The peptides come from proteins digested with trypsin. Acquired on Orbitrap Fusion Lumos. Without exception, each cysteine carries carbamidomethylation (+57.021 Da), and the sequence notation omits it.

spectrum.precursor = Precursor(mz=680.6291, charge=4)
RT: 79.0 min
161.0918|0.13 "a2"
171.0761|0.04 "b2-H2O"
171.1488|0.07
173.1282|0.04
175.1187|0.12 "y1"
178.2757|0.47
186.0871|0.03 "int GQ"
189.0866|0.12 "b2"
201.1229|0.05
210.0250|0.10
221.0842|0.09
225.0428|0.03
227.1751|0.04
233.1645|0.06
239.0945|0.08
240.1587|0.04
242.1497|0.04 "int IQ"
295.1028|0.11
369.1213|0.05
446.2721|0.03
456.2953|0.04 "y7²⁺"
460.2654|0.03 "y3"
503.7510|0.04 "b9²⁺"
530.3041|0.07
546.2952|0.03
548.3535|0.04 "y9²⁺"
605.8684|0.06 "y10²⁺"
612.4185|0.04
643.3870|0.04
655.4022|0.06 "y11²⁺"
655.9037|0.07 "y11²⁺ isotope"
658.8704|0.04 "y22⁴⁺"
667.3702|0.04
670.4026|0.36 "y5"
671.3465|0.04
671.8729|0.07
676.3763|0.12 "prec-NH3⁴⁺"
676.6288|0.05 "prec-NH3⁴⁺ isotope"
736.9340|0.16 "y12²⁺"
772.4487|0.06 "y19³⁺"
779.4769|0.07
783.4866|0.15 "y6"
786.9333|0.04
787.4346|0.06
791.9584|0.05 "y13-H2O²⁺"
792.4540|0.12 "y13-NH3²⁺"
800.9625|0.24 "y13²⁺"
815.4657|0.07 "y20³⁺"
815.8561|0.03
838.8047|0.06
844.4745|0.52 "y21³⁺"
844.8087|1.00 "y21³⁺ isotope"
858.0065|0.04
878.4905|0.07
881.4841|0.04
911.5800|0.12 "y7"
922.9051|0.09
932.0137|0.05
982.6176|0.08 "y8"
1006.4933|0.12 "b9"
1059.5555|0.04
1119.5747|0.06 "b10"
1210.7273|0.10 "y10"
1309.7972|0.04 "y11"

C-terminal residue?
Arginine (R)

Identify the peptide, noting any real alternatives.
STSELRGQFIQYVDLAKLPLWVR
How sure: 0.99